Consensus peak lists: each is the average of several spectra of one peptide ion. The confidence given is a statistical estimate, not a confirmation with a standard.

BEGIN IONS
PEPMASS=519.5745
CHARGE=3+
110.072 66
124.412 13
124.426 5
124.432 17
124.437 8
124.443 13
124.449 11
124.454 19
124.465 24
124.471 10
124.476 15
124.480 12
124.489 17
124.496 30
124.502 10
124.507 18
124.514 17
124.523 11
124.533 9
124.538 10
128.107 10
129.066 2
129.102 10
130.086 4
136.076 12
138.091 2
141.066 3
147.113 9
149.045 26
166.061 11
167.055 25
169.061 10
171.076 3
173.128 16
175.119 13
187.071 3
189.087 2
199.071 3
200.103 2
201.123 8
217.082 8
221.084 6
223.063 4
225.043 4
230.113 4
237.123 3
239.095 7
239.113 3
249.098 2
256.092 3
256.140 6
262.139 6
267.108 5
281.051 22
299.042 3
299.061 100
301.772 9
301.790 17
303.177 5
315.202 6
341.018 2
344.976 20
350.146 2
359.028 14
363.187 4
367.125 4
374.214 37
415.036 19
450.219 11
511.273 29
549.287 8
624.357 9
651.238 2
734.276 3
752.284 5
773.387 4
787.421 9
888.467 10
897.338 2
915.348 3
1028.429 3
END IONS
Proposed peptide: EGSEEHTYLHAQR 0.99
Mods: none | Elemental formula: C65H97N21O24 | Explained intensity: 24% | Source protein: Pyruvate dehydrogenase E1 component (aceE, P0AFG8) | Residues: 444-456 | Protein's organism: Escherichia coli
Fragment matches:
| m/z | ion |
|---|---|
| 175.12 | y1+ |
| 303.18 | y2+ |
| 374.21 | y3+ |
| 511.27 | y4+ |
| 256.14 | y4++ |
| 624.36 | y5+ |
| 787.42 | y6+ |
| 888.47 | y7+ |
| 187.07 | b2+ |
| 169.06 | b2-H2O+ |
| 256.09 | b3-H2O+ |
| 651.24 | b6-H2O+ |
| 752.28 | b7-H2O+ |
| 915.35 | b8-H2O+ |
| 1028.43 | b9-H2O+ |
| 110.07 | Imm-H |
| 136.08 | Imm-Y |

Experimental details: The sample was prepared from Escherichia coli. Tandem mass spectra were obtained by HCD.